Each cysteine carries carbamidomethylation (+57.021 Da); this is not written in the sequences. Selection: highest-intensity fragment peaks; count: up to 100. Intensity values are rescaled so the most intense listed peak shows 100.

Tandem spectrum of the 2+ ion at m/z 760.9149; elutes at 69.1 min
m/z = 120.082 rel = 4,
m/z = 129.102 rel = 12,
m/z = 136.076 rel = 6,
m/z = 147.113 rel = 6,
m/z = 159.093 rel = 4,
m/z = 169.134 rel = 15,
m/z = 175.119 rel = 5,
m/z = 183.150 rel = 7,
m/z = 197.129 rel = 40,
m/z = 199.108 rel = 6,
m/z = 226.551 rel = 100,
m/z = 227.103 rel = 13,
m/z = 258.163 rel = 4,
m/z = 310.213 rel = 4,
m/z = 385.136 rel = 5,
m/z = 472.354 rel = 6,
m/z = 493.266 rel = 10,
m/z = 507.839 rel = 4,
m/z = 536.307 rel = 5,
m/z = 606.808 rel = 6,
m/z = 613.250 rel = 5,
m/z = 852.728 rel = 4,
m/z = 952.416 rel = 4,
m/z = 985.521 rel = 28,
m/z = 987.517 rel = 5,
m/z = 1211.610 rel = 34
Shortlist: {"VPIPEPGDDEVLLK": "90%"}
Explained intensity: 55%; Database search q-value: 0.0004; Protein match: Enoyl reductase (ER) domain-containing protein (FOMPIDRAFT_1025056, S8DXU9); Protein positions: 21-34; Order not fixed by the main ion series: V1-P2, P4-E5, P6-E10, V11-L13
Fragment assignments:
147.113  y1
472.354  y4
985.521  y9
493.266  y9++
1211.610  y11
197.129  b2
310.213  b3
536.307  b5
129.102  y1-H2O
169.134  a2
199.108  internal PE-CO
227.103  internal PE
385.136  internal PGDD
613.250  internal PGDDEV

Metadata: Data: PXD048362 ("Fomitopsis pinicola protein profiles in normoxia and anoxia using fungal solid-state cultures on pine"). organism=Fomitopsis pinicola. The protein sample was treated with trypsin for digestion. Run on Orbitrap Exploris 480.